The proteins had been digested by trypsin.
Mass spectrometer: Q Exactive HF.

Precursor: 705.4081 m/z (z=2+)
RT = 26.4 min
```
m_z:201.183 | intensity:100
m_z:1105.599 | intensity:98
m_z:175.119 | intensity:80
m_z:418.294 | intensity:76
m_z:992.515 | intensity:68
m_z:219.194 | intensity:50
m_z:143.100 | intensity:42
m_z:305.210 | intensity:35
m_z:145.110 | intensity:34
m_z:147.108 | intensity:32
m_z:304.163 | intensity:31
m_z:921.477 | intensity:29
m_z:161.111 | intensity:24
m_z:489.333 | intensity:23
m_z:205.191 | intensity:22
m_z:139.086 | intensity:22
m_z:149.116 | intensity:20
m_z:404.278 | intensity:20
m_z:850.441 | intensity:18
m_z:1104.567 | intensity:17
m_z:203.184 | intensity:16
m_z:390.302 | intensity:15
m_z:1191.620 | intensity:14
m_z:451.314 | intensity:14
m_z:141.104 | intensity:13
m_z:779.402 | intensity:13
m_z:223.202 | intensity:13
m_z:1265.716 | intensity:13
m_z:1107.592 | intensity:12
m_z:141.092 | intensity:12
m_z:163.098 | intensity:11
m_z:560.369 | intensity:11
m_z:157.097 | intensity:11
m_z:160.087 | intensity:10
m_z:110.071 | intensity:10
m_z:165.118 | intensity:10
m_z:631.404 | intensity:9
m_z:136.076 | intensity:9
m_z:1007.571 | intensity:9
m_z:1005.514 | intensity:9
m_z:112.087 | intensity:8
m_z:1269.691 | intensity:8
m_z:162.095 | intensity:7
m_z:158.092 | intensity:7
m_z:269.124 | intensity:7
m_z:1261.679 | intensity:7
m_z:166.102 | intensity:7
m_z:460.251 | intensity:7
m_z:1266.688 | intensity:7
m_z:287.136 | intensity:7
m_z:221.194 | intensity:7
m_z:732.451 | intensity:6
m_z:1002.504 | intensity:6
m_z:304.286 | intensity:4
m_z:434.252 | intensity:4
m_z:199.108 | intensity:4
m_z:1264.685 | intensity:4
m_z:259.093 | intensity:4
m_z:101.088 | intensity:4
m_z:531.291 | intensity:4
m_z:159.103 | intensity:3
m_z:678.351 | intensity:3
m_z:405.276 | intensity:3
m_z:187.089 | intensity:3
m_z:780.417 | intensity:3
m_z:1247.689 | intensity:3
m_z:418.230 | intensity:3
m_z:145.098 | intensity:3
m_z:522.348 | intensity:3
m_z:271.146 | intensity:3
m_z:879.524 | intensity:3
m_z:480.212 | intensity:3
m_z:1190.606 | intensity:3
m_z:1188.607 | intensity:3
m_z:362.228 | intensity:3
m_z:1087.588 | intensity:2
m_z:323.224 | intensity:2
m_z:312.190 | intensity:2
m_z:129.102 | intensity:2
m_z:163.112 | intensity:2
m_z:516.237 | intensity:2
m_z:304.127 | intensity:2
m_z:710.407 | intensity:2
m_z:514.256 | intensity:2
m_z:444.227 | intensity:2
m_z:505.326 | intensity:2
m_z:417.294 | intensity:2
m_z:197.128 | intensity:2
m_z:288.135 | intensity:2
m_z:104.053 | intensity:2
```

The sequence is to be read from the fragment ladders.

Precursor m/z 705.4081, charge 2+, neutral mass 1408.802 Da.

The y ions, taken from the C-terminus, build up from water plus a proton (19.018):
y1 175.119: +156.101 = R
y2 304.163: +129.044 = E
y? 460.251: +156.088 = possibly R, or G + V
y? 531.291: +71.040 = A
y? 678.351: +147.060 = F
y? 779.402: +101.051 = T
y? 850.441: +71.039 = A
y? 921.477: +71.036 = A
y? 992.515: +71.038 = A
Step from the final y ion to the whole peptide (MH+): 417.29 = L/I with the terminal +304.21

b series, read from the N-terminus, beginning at a proton (1.007):
b1 418.294: +417.287 = L/I with the terminal +304.21
b2 489.333: +71.039 = A
b3 560.369: +71.036 = A
b4 631.404: +71.035 = A
b5 732.451: +101.047 = T
b6 879.524: +147.073 = F
b? 1007.571: +128.047 = possibly Q, or A + G
Gap between the last b ion and the whole peptide (MH+, less water): 384.23 = residues left unassigned

Between the cleavages of b 1007.571 and y 460.251, by the precursor mass: 57.01 = G
Between the cleavages of b 1007.571 and y 304.163, by the precursor mass: 99.08 = V

The matching peptide is [iTRAQ8plex]-LAAATFAGVER; 1408.798 Da is its calculated mass. The steps do not tell L from I, so the letters chosen there are not shown by the ladders.

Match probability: 0.99
Assigned peaks:
112.087 R-NH3 immonium
158.092 y1-NH3
175.119 y1
287.136 y2-NH3
304.163 y2
305.210 intact tag
390.302 a1
418.294 b1
460.251 y4
489.333 b2
514.256 y5-NH3
531.291 y5
560.369 b3
631.404 b4
678.351 y6
732.451 b5
779.402 y7
850.441 y8
879.524 b6
921.477 y9
992.515 y10
1007.571 b8